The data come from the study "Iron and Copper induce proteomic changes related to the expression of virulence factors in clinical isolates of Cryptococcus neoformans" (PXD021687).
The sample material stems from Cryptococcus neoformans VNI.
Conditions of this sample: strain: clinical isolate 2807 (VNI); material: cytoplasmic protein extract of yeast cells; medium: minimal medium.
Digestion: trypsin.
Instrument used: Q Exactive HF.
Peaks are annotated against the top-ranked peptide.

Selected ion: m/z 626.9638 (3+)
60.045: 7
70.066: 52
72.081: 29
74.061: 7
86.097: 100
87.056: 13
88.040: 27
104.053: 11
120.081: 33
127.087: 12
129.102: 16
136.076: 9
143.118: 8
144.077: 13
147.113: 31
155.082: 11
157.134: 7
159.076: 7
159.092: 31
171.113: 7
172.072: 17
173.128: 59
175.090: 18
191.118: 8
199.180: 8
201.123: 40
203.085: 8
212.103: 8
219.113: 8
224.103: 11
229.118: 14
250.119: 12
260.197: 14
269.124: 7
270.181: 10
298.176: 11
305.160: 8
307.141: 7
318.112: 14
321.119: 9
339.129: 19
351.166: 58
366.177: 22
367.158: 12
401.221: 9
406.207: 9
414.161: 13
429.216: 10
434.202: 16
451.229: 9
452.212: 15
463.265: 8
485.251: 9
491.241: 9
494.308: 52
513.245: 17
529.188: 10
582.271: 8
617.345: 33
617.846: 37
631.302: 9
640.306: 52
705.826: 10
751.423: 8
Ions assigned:
147.113  y1
74.061  y1^2
260.197  y2
494.308  y4
751.423  y6
491.241  y8^2
640.306  y12^2
705.826  y13^2
172.072  b2
269.124  b3
129.102  y1-H2O
631.302  y12-H2O^2
339.129  b4-NH3
451.229  b5-H2O
452.212  b5-NH3
582.271  b6-H2O
87.056  a1
144.077  a2
127.087  internal GP-CO
155.082  internal GP
173.128  internal SL-CO
201.123  internal SL
212.103  internal PGG
298.176  internal PSL
414.161  internal PGGSD
429.216  internal PSLM
529.188  internal PGGSDD
60.045  S immonium
70.066  P immonium
86.097  L/I immonium
88.040  D immonium
104.053  M immonium
159.092  W immonium
Potential peptides: {"NGPSLMPGGSDDAWPHIK": "near certain, 99%"}
Calculated monoisotopic mass: 1877.8730 Da
Precursor error: -1.8 ppm
Intensity explained: 60%
Cleavages seen: 9 of 17
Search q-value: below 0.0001
Order not shown by the fragments: N1-G2, S4-L5, P7-S10, A13-W14, P15-H16